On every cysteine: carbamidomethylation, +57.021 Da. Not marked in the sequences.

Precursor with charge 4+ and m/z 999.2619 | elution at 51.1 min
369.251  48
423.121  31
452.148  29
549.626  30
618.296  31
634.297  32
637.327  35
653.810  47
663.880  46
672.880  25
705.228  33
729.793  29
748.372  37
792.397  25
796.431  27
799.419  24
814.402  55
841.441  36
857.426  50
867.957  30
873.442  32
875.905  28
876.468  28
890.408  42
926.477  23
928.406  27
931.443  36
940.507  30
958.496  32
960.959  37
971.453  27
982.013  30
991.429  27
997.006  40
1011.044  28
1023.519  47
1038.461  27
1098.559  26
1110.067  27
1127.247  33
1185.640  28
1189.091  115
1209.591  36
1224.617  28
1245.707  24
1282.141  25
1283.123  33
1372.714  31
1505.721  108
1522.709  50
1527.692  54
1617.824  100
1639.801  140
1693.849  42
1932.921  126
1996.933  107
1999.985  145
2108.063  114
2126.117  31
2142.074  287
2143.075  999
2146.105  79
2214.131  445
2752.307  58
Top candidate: GVLVPIHGDLEITSDAYAPIAFSPTGTPTAFGNVHSVDK
Conf.: strong
Modified residues: none
Formula: C181H277N45O57
Monoisotopic mass: 3993.0160 Da
Share of listed intensity explained: 50%
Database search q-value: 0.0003
Neutral mass: 3993.018 Da
Termini: one end was not made by the enzyme
Order taken from the database: G1-V4, P5-H7, G8-T13, F22-S23, P24-K39
Fragment matches: [(369.251, "b4"), (663.880, "b13-H2O^2"), (672.880, "b13^2"), (814.402, "y16^2"), (926.477, "b18^2"), (931.443, "y18^2"), (1023.519, "y20^2"), (1098.559, "y22-H2O^2"), (1189.091, "y23^2"), (1224.617, "y24^2"), (1282.141, "y25^2"), (1617.824, "b16"), (1639.801, "y32^2"), (1932.921, "y19"), (2143.075, "y21"), (2214.131, "y22")]

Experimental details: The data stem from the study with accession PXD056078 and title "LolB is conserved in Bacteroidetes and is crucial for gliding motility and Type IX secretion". Sample: Flavobacterium johnsoniae. Proteolytic enzyme: trypsin. Spectra were acquired on timsTOF Pro.